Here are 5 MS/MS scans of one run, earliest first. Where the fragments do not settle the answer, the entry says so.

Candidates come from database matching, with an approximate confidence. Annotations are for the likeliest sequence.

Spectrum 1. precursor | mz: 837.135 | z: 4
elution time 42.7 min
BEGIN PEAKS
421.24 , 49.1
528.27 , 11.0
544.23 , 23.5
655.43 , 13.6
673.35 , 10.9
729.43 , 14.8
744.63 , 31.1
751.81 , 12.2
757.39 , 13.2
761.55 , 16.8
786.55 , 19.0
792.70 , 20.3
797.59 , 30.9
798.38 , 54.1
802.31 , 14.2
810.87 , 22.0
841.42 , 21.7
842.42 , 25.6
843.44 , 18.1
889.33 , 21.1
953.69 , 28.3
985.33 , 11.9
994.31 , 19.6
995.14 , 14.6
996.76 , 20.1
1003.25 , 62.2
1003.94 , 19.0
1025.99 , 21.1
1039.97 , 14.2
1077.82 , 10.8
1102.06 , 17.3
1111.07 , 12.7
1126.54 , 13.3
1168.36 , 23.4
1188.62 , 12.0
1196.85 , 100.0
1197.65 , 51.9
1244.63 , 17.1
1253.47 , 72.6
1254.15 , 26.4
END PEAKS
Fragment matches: y_8^2 421.24, y_5 544.23, y_6 673.35, y_7 744.63, y_8 841.42, y_16^2 or b_8-H2O 842.42, b_16^2 889.33, b_17^2 953.69, b_18^2 1003.25, y_11 1126.54, b_21^2 1168.36, b_22^2 1196.85, b_23^2 1253.47
Proposed peptide: VSEEAESQQWDTSKGDQVSQN[Deamidated]GLPAEQGSPR
Probability correct: 0.70

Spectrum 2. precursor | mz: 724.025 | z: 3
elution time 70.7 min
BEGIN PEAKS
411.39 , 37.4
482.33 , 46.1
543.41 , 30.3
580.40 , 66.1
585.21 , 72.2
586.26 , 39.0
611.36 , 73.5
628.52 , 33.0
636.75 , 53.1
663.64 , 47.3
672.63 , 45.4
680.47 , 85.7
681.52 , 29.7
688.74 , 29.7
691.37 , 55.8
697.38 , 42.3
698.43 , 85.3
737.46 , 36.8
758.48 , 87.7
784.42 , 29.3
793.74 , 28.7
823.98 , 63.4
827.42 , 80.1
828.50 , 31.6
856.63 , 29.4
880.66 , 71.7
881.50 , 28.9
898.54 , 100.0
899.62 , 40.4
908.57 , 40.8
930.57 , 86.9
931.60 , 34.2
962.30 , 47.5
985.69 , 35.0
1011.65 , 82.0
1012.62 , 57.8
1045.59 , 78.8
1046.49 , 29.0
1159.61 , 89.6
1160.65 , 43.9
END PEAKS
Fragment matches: y_3 411.39, y_4 482.33, y_10^2 580.40, y_5 611.36, y_11^2 636.75, y_12^2 672.63, b_6-H2O 680.47, b_6-H2O+i 681.52, b_6 698.43, y_6 758.48, y_14-H2O^2 784.42, y_14^2 793.74, b_7 827.42, b_7+i 828.50, b_16^2 880.66, b_8 898.54, b_8+i 899.62, y_8 930.57, y_8+i 931.60, b_17^2 962.30, b_9 1011.65, y_9 1045.59, y_9+i 1046.49, y_10 1159.61, y_10+i 1160.65
Proposed peptide: ITEQLIEAINN[Deamidated]GDFEAYTK
Probability correct: 0.95

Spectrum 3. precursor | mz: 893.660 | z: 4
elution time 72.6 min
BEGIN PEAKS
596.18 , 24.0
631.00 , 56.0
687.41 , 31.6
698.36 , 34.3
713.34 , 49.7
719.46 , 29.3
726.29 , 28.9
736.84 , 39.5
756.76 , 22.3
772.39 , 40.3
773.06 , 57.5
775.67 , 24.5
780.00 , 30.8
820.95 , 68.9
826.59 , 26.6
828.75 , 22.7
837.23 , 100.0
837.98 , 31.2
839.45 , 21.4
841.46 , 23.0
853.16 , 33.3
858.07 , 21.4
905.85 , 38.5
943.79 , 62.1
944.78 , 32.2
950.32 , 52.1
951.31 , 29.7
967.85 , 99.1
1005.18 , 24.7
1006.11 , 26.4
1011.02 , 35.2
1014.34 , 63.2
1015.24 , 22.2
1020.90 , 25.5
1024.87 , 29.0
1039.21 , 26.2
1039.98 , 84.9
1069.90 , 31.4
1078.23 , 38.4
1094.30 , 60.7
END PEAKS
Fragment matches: y_15^3 596.18, y_6 698.36, y_19^3 756.76, y_7 826.59, y_16^2 or b_16^2 950.32, b_17-H2O^2 1006.11, y_17^2 1014.34, y_18^2 1078.23
Proposed peptide: EYYSEADASHC[Trioxidation]IQQILEAVLHC[Carbamidomethyl]HQMGVVHR
Probability correct: 0.75

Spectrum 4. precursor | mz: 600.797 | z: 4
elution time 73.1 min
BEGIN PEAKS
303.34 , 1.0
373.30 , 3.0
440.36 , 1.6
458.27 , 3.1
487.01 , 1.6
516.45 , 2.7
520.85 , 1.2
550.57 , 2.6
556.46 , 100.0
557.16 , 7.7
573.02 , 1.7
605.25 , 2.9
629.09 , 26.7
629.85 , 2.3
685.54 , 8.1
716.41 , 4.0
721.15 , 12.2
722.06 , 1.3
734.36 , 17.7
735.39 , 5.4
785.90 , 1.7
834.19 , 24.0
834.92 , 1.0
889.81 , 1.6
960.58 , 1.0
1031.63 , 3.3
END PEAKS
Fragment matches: b_5 458.27, b_10^2 516.45, y_15^3 556.46, y_4-NH3 557.16, b_6 605.25, y_11^2 629.09, y_12^2 685.54, b_7-H2O 716.41, y_13^2 721.15, b_7 734.36, b_7+i 735.39, y_15^2 834.19, b_10 1031.63
Proposed peptide: PGMTAFEPEALGNLVEGLDFHR
Probability correct: 0.90

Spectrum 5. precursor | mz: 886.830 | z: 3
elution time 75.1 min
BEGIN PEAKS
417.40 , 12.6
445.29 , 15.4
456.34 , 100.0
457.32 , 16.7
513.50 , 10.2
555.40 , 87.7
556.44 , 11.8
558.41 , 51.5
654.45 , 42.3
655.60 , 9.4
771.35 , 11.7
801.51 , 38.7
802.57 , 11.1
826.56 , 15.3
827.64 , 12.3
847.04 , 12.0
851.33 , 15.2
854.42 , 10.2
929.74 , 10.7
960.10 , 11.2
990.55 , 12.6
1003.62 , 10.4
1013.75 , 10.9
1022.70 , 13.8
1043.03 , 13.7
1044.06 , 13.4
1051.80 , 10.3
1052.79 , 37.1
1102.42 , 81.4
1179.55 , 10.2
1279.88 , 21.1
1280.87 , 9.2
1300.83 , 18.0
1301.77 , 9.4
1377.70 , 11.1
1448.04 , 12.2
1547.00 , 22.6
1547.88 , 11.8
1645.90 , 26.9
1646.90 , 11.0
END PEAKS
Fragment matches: b_4 445.29, y_4 456.34, y_4+i 457.32, y_5 555.40, y_5+i 556.44, b_5 558.41, y_6 654.45, y_6+i 655.60, y_7 801.51, y_7+i 802.57, b_8 826.56, b_18^2 929.74, b_10 1022.70, b_20^2 1052.79, b_21^2 1102.42, y_10 1179.55, b_13 1279.88, b_13+i 1280.87
Proposed peptide: IIFALPGNPVSAVVTC[Trioxidation]NLFVVPALR
Probability correct: 0.85

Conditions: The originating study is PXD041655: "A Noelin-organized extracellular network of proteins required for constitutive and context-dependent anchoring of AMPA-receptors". Species listed for the study: Mus musculus and Rattus norvegicus. Sample details: method: Orbitrap Elite, nanoLC-MS/MS, CID top-10, positive; genotype: Noelin-1 knockout; treatment: affinity purification with anti-Noelin-1 serum. The proteins had been digested by trypsin. Dissociation method: CID. The fragment scans are low resolution (about ±0.5 m/z).